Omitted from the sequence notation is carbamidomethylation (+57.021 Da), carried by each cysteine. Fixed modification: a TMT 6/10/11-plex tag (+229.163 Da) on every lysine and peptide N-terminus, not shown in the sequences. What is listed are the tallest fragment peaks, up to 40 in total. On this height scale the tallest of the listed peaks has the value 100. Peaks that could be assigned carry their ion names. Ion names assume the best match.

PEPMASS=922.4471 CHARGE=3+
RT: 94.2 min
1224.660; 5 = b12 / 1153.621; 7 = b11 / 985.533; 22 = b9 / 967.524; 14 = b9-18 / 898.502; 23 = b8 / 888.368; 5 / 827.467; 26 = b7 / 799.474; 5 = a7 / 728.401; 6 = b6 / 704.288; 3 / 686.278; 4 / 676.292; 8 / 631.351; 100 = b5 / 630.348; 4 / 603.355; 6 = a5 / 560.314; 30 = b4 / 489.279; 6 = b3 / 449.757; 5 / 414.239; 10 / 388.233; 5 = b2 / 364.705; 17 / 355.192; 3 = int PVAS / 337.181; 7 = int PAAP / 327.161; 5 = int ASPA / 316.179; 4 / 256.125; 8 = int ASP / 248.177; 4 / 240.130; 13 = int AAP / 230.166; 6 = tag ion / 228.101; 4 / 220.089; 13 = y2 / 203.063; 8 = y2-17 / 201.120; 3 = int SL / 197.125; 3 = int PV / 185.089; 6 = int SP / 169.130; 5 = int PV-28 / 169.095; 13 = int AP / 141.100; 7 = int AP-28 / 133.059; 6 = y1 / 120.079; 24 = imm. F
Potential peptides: {"ASTAAPVASPAAPSPGSSGGGGFFSSLSN": 0.90}
Modified residues: only the fixed ones
Monoisotopic mass: 2764.3507 Da
Mass error: -11.3 ppm
Matched intensity: 85%
Bond coverage: 12 of 28
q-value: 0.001
Observed mass: 2764.319 Da
Specificity: one end was not made by the enzyme
Stretches of unproven order: A1-S2, P10-A11, P13-L27

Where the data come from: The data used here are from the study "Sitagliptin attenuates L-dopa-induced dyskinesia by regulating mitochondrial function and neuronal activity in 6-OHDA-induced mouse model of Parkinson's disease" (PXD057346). Derived from Mus musculus. Sample details: run type: fraction series; material: striatum; mixed conditions: vehicle + L-dopa and sitagliptin + L-dopa; fraction: fraction 03. Enzyme used for proteolysis: trypsin. Fragmentation was carried out by HCD, with Orbitrap Exploris 240 as the instrument.